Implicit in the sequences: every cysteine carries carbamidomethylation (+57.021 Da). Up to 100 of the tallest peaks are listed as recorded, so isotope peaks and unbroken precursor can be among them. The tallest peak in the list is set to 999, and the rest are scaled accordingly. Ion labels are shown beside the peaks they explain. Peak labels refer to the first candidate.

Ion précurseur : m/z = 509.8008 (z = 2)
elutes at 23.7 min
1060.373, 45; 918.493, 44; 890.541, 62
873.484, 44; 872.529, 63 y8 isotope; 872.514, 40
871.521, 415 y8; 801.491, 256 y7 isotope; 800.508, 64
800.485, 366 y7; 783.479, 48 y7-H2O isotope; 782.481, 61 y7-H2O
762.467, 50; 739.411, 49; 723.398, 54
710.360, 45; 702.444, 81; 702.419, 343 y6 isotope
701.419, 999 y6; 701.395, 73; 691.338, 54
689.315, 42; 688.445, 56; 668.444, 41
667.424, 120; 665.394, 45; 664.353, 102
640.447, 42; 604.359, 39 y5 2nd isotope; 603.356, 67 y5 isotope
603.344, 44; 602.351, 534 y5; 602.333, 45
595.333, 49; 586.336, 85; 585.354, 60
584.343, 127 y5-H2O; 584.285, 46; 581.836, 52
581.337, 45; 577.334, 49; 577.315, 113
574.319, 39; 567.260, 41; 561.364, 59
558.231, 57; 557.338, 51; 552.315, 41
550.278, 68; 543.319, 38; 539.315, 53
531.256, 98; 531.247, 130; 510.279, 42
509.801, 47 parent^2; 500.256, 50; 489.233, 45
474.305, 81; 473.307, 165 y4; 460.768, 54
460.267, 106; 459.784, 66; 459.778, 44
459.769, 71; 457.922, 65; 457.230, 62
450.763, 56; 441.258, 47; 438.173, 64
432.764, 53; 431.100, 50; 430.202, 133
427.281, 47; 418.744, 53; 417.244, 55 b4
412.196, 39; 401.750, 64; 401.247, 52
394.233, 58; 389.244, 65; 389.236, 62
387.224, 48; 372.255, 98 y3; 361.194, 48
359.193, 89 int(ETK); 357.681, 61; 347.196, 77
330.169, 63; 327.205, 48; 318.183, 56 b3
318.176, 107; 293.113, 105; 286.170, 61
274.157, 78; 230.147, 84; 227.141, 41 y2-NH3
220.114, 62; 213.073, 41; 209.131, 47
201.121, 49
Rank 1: FAVVETKPK (0.99)
PTMs: none | Error: +1.1 ppm | Explained intensity: 44% | Protein: VCP-like ATPase (NEF87_005018, A0ABY6HYW3) | Location: 172-180 | Measured neutral mass: 1017.587 Da

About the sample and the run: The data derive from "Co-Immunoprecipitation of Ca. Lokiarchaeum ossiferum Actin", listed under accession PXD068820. Sample source (organism): Candidatus Lokiarchaeum ossiferum. Experimental condition: material: formaldehyde-crosslinked cell lysate; treatment: IgG beads (control); extract: immunoprecipitation, on-bead digest. Protease: trypsin. Data were collected on timsTOF HT.